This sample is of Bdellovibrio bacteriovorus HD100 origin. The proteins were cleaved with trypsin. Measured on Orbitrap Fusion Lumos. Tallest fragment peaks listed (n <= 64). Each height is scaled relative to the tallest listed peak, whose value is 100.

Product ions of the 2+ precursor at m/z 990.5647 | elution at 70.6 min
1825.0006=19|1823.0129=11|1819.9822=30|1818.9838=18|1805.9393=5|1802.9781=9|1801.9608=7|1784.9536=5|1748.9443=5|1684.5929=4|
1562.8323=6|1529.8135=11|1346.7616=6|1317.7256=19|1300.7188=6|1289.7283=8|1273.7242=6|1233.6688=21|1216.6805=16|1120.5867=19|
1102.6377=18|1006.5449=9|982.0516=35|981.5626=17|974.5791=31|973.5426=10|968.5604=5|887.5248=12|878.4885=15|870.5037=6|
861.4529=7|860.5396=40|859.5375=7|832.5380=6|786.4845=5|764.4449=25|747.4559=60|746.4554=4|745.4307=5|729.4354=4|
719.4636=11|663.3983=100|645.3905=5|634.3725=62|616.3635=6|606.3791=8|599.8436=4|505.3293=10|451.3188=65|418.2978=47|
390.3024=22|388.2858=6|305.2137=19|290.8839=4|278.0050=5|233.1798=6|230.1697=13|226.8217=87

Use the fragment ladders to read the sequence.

The precursor, m/z 990.5647 with charge state 2+, has neutral mass 1979.115 Da.

Beginning at water plus a proton (19.018), read the y ions from the C-terminus:
y1 451.3188: +432.3010 = K(+304.21)
y3 663.3983: +212.0795 = a gap that may be D + P (this step gives no order)
y4 764.4449: +101.0466 = T
y5 878.4885: +114.0436 = N
y6 1006.5449: +128.0564 = Q
y7 1120.5867: +114.0418 = N
y8 1233.6688: +113.0821 = L/I
y9 1346.7616: +113.0928 = L/I
y11 1562.8323: +216.0707 = a gap that may be D + T, or E + S (this step gives no order)
Between the last y ion and the whole peptide (MH+): 417.29 = L/I with the terminal +304.21

Reading the b ions from the N-terminus, with a proton (1.007) as the start:
b1 418.2978: +417.2905 = L/I with the terminal +304.21
b2 505.3293: +87.0315 = S
b3 634.3725: +129.0432 = E
b4 747.4559: +113.0834 = L/I
b5 860.5396: +113.0837 = L/I
b6 974.5791: +114.0395 = N
b7 1102.6377: +128.0586 = Q
b8 1216.6805: +114.0428 = N
b9 1317.7256: +101.0451 = T
b11 1529.8135: +212.0879 = a gap that may be D + P (this step gives no order)
(MH+ - H2O) less the final b ion: 432.30 = K(+304.21)

From these steps alone: [TMTpro]-LSELLNQNT[212.0879 Da]K[TMTpro]. Any L could be I.

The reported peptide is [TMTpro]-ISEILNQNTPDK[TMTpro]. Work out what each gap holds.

212.0879 = PD (calculated 212.080)
Its calculated mass is 1979.118 Da, and the precursor gives 1979.115.

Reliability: almost certain
Assignments:
* 305.2137 = intact tag
* 390.3024 = a1
* 418.2978 = b1
* 451.3188 = y1
* 505.3293 = b2
* 606.3791 = a3
* 616.3635 = b3-H2O
* 634.3725 = b3
* 645.3905 = y3-H2O
* 663.3983 = y3
* 719.4636 = a4
* 747.4559 = b4
* 764.4449 = y4
* 860.5396 = b5
* 861.4529 = y5-NH3
* 878.4885 = y5
* 974.5791 = b6
* 981.5626 = parent-H2O++
* 982.0516 = parent-NH3++
* 1006.5449 = y6
* 1102.6377 = b7
* 1120.5867 = y7
* 1216.6805 = b8
* 1233.6688 = y8
* 1289.7283 = a9
* 1317.7256 = b9
* 1346.7616 = y9
* 1529.8135 = b11
* 1562.8323 = y11